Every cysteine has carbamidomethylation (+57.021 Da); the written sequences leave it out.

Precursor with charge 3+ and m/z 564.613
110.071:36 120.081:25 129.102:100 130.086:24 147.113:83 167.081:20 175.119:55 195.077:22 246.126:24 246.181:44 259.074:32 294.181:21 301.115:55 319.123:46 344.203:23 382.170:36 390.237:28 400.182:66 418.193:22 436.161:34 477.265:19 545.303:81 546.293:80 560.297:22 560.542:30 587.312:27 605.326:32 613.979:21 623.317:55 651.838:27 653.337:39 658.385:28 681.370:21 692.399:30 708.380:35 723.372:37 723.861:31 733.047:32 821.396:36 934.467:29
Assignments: 175.119 is y1, 545.303 is y5, 658.385 is y6, 587.312 is y11 2+, 651.838 is y12 2+, 708.380 is y13 2+, 259.074 is b2-H2O
Peptide candidates:
- EM(ox)LEGQDSKLPSSVR (90%)
Modifications: oxidation on M2
Chemical formula: C69H118N20O27S
Calculated monoisotopic mass: 1690.8196 Da
Share of listed intensity explained: 19%
Source protein: WD repeat-containing protein 37 (Wdr37, Q8CBE3)
Protein positions: 41-55
Organism: Mus musculus
Measured neutral mass: 1690.817 Da
Residues the ladder does not order: E1-M2, G5-K9, P11-V14

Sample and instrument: Organisms in this study: Homo sapiens and Mus musculus. Recorded for this sample: strain: C57BL/6; material: cerebellum; genotype: wild type; extract: whole tissue lysate (8 M urea); method: Orbitrap Exploris 480. The sample was digested using trypsin. Fragmentation mode: HCD.